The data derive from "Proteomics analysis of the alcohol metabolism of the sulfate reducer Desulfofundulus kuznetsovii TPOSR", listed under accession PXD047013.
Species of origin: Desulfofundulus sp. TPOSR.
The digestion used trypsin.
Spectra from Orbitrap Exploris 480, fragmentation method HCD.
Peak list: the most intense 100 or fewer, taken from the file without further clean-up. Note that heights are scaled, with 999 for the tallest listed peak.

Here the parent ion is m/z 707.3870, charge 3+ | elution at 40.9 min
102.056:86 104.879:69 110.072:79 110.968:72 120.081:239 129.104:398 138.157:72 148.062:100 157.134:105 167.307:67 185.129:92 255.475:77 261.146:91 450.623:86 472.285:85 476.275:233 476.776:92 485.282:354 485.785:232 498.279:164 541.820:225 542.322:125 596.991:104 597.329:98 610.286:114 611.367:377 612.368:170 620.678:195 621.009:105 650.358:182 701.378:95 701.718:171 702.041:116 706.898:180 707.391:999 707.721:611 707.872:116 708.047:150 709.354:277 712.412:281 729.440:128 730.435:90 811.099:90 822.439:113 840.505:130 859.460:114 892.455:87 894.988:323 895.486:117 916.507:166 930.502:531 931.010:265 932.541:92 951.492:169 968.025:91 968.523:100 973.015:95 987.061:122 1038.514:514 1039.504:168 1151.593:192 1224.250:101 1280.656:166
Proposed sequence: no confident match
Neutral mass: 2119.139 Da